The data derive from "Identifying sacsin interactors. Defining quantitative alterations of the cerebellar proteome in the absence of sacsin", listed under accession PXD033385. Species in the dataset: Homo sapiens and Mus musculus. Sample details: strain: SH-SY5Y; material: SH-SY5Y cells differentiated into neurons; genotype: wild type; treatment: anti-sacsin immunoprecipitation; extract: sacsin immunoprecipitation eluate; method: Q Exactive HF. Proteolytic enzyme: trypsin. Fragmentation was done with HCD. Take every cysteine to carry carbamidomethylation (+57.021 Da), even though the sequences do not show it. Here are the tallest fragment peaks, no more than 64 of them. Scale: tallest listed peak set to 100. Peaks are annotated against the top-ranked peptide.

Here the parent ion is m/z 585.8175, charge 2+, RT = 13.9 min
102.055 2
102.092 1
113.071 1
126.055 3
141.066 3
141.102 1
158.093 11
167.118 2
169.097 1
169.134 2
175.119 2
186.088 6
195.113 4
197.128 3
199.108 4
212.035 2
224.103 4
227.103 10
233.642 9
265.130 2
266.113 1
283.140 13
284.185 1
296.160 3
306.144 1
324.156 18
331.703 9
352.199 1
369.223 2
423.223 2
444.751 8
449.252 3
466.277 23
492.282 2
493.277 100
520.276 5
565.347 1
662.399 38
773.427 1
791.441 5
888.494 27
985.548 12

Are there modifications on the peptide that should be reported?
No reportable modification.

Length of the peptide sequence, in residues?
Residues: 11.

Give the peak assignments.
Imm-E: 102.06
AP-CO internal: 141.10
a2: 158.09
PP-CO internal: 167.12
AP internal: 169.10
PV-CO internal: 169.13
y1: 175.12
b2: 186.09
PP internal: 195.11
PV internal: 197.13
PE-CO internal: 199.11
PE internal: 227.10
b3-H2O: 265.13
b3-NH3: 266.11
b3: 283.14
PPE-H2O internal: 306.14
PPE internal: 324.16
y6++: 331.70
y3-NH3: 352.20
y3: 369.22
PEPV internal: 423.22
y8++: 444.75
y4-NH3: 449.25
y4: 466.28
y9++: 493.28
PPEPV internal: 520.28
y5: 565.35
y6: 662.40
y7-H2O: 773.43
y7: 791.44
y8: 888.49
y9: 985.55

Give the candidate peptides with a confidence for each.
NAPPEPVPPPR [99%]

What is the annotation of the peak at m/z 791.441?
m/z 791.441, ion y7, the last 7 residues (EPVPPPR), charge 1+.